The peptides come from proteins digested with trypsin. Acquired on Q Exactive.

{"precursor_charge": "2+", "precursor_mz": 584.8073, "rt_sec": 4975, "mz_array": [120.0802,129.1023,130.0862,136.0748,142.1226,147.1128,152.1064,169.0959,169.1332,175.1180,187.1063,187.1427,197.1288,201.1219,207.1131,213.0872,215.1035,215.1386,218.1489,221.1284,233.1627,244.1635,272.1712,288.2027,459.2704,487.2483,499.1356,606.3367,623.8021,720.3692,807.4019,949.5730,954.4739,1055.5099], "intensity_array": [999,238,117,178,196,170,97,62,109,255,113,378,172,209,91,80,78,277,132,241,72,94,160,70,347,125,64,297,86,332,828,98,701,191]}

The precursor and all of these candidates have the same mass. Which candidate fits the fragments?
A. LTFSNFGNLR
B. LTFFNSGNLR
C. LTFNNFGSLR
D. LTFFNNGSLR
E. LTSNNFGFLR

Choose A, LTFSNFGNLR. Matching the b and y ions to the spectrum gives 9 for A, 7 for B, 6 for C, 6 for D and 5 for E.

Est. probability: 99%
Fragment annotation: 120.0802 -> Imm-F, 175.1180 -> y1, 187.1427 -> a2, 197.1288 -> b2-H2O, 215.1386 -> b2, 288.2027 -> y2, 459.2704 -> y4, 606.3367 -> y5, 720.3692 -> y6, 807.4019 -> y7, 954.4739 -> y8, 1055.5099 -> y9